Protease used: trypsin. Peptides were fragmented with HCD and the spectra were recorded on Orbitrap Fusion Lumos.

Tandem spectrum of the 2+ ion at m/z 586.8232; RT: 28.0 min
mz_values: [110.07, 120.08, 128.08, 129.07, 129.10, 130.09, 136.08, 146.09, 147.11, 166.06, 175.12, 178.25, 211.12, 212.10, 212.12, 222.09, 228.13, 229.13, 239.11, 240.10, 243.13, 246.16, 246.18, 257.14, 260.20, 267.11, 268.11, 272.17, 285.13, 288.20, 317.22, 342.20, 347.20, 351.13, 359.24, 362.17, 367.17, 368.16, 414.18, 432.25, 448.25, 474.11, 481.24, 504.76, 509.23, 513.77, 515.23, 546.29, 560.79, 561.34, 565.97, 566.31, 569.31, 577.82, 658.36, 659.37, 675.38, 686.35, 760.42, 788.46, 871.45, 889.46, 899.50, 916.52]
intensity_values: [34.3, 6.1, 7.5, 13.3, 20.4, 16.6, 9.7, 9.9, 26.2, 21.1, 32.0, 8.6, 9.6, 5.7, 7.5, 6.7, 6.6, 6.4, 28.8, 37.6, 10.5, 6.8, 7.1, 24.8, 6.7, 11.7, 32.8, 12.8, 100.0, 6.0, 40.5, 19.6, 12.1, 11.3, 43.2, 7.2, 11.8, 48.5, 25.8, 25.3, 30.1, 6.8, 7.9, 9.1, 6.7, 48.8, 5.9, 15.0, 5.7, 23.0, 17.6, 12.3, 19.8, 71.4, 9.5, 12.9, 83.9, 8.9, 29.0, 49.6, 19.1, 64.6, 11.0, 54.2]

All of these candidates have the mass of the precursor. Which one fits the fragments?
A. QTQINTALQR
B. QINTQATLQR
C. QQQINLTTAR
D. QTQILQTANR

QQQINLTTAR, choice C. How many b and y ions match? 2 for A, 1 for B, 8 for C and 1 for D.

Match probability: 0.99
Matched peaks: y1 175.12; y2 246.16; y3 347.20; y4 448.25; y5 561.34; y6 675.38; y7 788.46; y8 916.52; y6-NH3 658.36; y8-NH3 899.50; b2-H2O 239.11; b2-NH3 240.10; b3-H2O 367.17; b3-NH3 368.16; b4-NH3 481.24; a2 229.13; p-H2O++ 577.82